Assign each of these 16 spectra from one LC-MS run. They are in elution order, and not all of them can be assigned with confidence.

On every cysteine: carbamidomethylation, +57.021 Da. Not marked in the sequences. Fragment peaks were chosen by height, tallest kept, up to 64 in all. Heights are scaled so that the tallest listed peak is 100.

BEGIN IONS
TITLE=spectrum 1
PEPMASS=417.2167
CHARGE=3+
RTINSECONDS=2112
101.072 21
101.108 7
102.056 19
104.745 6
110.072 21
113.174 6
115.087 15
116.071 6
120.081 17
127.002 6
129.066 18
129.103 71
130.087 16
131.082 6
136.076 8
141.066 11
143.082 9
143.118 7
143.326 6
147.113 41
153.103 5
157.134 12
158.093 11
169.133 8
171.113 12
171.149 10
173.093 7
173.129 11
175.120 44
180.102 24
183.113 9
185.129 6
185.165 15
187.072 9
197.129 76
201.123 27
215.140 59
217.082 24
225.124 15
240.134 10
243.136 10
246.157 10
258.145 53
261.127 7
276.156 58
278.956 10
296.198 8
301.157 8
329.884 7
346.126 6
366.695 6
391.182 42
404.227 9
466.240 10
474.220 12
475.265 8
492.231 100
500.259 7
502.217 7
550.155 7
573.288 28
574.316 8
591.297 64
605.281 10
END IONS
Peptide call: none found
Measured neutral mass: 1248.628 Da

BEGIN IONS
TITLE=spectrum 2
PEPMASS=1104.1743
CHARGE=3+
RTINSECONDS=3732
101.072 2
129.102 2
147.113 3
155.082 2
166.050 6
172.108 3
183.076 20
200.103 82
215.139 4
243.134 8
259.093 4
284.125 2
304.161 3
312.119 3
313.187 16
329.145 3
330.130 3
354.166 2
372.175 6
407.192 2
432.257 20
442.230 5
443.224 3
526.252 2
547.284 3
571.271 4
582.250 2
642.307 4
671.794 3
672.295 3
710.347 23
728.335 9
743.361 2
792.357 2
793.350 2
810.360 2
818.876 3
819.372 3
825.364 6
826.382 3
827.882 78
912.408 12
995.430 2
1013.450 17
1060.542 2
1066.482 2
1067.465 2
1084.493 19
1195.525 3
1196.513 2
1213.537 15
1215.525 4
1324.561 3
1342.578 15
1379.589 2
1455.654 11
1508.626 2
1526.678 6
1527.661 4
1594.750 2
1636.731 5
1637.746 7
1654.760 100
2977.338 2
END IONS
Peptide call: no reliable match
Measured neutral mass: 3309.501 Da

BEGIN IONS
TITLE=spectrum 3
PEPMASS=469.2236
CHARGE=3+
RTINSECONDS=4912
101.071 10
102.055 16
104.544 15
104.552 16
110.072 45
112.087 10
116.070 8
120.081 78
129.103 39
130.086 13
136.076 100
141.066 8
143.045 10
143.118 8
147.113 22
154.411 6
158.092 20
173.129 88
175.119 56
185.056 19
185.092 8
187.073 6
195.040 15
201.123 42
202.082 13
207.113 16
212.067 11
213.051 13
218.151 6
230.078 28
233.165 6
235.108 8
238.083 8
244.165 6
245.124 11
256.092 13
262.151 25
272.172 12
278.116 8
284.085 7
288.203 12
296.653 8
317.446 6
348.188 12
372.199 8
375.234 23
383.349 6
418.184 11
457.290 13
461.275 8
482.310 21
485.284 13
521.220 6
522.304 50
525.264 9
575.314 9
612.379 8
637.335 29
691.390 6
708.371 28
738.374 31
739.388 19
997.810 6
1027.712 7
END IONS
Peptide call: no peptide assigned
Measured neutral mass: 1404.649 Da

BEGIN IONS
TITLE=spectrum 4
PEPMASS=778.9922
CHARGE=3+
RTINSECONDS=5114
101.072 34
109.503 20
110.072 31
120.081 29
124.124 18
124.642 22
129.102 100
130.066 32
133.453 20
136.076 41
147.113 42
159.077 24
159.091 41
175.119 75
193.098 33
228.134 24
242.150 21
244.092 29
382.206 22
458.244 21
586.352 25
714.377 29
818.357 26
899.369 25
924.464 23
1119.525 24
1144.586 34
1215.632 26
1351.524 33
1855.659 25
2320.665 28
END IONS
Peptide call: not identified
Measured neutral mass: 2333.955 Da

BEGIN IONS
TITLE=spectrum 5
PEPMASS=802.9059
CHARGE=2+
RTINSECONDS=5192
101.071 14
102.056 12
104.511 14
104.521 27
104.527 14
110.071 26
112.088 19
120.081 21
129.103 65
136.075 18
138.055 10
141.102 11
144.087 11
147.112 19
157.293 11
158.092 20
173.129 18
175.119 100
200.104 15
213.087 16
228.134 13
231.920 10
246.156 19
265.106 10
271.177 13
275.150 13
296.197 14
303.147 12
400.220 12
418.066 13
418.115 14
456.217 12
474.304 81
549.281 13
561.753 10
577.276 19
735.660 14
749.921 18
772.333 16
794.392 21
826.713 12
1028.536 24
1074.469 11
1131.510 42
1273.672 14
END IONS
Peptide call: RYQEPTGSPDVSLR - tentative
Measured neutral mass: 1603.797 Da
Fragment ions:
y1 175.12
y4 474.30
y10 1028.54
b4 577.28
b10 1131.51
y1-NH3 158.09
y2-NH3 271.18
b2-NH3 303.15
a4 549.28
p-NH3^2 794.39
immonium Q 101.07
immonium E 102.06
immonium R-NH3 112.09
immonium Y 136.08

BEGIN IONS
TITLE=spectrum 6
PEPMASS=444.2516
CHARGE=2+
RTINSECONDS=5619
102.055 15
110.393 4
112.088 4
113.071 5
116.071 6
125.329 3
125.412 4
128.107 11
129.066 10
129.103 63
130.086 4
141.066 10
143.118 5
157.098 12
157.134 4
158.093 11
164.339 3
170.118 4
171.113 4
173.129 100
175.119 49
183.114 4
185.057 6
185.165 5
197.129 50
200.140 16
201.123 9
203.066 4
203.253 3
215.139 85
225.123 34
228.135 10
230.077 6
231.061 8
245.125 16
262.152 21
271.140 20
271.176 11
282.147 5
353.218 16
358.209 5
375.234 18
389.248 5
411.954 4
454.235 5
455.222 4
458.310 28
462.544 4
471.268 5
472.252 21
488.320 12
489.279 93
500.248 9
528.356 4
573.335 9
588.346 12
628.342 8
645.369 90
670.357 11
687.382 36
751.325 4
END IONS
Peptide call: ELGVNLSR - confident
Molecular formula: C37H66N12O13; Calculated monoisotopic mass: 886.4872 Da; Bonds covered: 6 of 7; From protein: Acetyltransferase component of pyruvate dehydrogenase complex (aceF, A0ABR4REV1); Measured neutral mass: 886.489 Da
Fragment ions:
y1 175.12
y2 262.15
y3 375.23
y4 489.28
y5 588.35
y6 645.37
y1-NH3 158.09
y2-NH3 245.13
y3-NH3 358.21
y4-H2O 471.27
y4-NH3 472.25
y6-NH3 628.34
b2-H2O 225.12
b3-H2O 282.15
a1 102.06
a2 215.14
GV-CO internal 129.10
LG-CO internal 143.12
GV internal 157.10
LG internal 171.11
LS-CO internal 173.13
LS-H2O internal 183.11
NL-CO internal 200.14
LS internal 201.12
NL internal 228.14
GVN internal 271.14
immonium R-NH3 112.09

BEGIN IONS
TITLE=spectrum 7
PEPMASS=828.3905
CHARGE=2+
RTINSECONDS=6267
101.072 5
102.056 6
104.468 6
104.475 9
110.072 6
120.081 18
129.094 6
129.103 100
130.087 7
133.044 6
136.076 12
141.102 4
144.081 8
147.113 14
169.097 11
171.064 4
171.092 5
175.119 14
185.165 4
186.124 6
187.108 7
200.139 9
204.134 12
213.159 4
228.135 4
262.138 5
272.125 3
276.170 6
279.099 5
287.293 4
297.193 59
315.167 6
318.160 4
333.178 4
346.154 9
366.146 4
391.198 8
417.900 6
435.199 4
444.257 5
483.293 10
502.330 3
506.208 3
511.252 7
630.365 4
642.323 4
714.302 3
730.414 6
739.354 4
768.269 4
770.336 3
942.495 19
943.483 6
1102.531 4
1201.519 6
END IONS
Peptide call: no reliable match
Measured neutral mass: 1654.766 Da

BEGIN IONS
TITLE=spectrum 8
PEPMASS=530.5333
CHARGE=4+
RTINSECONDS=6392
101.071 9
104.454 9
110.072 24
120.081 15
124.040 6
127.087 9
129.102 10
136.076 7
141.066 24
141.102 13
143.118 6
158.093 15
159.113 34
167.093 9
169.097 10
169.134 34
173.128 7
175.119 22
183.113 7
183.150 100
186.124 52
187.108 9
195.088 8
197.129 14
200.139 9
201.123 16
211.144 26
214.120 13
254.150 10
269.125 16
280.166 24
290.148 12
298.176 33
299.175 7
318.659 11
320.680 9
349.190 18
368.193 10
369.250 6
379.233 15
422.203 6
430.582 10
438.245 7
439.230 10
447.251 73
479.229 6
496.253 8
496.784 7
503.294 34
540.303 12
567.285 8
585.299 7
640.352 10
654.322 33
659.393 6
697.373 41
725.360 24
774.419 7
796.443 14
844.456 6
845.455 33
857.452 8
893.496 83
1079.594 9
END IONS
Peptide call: TGKEMRPNNVVSFLSQRR - tentative
Measured neutral mass: 2118.104 Da
Fragment ions:
y1 175.12
y5 659.39
y7 893.50
y7^2 447.25
y8^2 496.78
y1-NH3 158.09
y7-H2O^2 438.25
b2-H2O 141.07
immonium Q 101.07
immonium F 120.08

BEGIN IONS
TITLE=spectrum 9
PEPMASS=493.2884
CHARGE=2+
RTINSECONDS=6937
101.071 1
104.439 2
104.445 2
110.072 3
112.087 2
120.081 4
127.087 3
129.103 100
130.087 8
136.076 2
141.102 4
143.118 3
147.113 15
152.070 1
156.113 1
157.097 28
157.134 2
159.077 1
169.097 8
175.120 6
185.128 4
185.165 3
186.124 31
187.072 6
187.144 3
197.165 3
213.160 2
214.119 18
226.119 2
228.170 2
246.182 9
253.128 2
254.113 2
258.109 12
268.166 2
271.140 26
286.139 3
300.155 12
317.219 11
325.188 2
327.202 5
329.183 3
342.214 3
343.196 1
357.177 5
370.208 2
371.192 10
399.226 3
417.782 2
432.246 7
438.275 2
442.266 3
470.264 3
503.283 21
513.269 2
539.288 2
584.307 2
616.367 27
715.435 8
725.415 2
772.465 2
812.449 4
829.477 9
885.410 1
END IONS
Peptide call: APGILTADVK at M+1 - tentative
Measured neutral mass: 984.562 Da (M+1 peak)
Fragment ions:
y1 147.11
y2 246.18
y4 432.25
b2 169.10
b3 226.12
y1-H2O 129.10
y1-NH3 130.09
y2-H2O 228.17
y3-H2O 343.20
a2 141.10

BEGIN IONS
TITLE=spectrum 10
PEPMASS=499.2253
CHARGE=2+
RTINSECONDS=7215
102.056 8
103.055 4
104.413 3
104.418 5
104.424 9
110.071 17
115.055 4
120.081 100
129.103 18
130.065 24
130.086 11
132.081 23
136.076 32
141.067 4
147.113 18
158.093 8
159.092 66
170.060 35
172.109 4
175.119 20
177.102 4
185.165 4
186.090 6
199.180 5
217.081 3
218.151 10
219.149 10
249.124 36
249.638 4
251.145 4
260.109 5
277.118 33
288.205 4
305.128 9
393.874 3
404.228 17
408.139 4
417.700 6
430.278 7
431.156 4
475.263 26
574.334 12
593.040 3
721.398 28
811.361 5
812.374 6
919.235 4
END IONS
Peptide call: WYDEWAK - leaning
Measured neutral mass: 996.436 Da
Fragment ions:
y1 147.11
y2 218.15
y3 404.23
y6 811.36
y1-H2O 129.10
y1-NH3 130.09
YDE internal 408.14
DEW internal 431.16
immonium E 102.06
immonium Y 136.08
immonium W 159.09

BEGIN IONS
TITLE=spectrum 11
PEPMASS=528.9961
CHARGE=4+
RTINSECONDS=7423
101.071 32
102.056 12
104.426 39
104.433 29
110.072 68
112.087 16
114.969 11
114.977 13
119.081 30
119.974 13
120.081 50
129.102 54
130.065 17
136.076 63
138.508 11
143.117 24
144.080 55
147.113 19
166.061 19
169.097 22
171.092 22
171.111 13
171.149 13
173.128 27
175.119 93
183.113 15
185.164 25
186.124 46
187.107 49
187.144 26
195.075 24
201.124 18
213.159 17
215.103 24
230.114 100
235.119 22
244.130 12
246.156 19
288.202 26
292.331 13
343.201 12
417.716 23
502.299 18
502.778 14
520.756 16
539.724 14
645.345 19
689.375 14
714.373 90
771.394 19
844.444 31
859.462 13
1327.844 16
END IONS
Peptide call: no confident match
Measured neutral mass: 2111.955 Da

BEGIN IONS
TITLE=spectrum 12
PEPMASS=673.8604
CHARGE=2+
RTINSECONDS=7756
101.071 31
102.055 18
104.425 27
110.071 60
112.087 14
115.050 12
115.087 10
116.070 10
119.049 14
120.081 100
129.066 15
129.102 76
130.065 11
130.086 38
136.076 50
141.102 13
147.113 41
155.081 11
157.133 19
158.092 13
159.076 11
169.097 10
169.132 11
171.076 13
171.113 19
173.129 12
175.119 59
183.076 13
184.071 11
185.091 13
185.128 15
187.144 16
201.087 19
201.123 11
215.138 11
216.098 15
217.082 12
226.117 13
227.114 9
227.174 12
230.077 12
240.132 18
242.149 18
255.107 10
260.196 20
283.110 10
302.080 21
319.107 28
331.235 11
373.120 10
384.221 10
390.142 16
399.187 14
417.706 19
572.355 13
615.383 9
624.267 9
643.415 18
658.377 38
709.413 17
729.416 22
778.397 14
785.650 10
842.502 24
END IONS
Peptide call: unknown
Measured neutral mass: 1345.706 Da
Part of the spectrum fits: NGM[Oxidation]AIIAPTAELK/2 at m/z 672.86, with y1 147.11, y2 260.20, b3 319.11, b4 390.14, y6 658.38, y7 729.42, y8 842.50

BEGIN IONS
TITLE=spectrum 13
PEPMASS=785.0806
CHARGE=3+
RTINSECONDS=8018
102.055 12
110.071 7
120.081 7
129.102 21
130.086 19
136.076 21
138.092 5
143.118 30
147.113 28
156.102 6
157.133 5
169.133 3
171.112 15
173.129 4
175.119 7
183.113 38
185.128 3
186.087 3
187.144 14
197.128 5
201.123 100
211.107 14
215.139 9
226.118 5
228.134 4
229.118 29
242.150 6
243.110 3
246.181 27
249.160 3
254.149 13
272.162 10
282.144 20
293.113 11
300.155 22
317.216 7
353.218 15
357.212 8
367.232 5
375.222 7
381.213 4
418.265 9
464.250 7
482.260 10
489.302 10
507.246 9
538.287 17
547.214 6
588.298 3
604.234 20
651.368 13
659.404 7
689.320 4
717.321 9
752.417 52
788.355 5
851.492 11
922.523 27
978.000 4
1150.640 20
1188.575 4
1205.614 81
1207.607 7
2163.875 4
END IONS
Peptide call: no confident match
Measured neutral mass: 2352.220 Da

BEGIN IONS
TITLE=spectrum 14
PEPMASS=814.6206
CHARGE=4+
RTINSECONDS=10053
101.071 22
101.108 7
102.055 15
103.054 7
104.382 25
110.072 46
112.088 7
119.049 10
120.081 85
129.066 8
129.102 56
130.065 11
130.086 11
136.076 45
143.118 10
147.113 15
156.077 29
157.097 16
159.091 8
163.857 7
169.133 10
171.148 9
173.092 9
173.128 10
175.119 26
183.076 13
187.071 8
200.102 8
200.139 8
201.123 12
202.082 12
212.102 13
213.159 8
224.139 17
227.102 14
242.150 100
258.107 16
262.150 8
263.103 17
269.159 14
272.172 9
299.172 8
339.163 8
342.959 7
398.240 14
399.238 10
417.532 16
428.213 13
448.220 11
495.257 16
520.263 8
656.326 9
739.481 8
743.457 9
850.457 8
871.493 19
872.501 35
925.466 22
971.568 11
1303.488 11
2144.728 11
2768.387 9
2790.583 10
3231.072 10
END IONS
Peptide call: unidentified
Measured neutral mass: 3254.453 Da

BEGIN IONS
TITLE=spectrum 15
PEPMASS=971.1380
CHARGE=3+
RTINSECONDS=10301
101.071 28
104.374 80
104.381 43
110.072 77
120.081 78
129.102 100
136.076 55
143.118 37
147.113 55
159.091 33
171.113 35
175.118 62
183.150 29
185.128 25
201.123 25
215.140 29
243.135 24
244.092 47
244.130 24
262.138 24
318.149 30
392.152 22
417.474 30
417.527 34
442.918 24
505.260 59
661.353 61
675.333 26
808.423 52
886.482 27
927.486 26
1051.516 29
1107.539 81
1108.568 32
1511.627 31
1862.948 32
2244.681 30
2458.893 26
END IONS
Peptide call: GLM[Oxidation]TLTSDKLEVNEDAAGNQFGVATADK - fairly confident
Molecular formula: C122H199N33O47S; Calculated monoisotopic mass: 2910.3917 Da; Bonds covered: 8 of 27; From protein: Lipopolysaccharide export system protein LptA (lptA, A0ABR4RLK4); Measured neutral mass: 2910.392 Da
Fragment ions:
y1 147.11
y2 262.14
y5 505.26
y7 661.35
y8 808.42
y11 1107.54
b2 171.11
b3 318.15
y1-H2O 129.10
y2-H2O 244.13
a2 143.12
immonium Q 101.07
immonium F 120.08

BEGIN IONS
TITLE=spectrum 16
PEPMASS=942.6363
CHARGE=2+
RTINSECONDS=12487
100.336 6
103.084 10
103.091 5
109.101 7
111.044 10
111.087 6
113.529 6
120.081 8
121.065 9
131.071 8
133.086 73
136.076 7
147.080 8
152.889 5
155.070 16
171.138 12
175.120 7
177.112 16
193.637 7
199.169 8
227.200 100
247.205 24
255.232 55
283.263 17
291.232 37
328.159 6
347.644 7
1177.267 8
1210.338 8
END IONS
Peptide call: no peptide assigned
Measured neutral mass: 1883.258 Da

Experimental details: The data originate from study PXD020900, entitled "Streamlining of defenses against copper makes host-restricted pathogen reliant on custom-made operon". Source species: Bordetella bronchiseptica. The sample: material: cells; medium: Stainer-Scholte medium. The sample was digested using trypsin. Instrument = Q Exactive.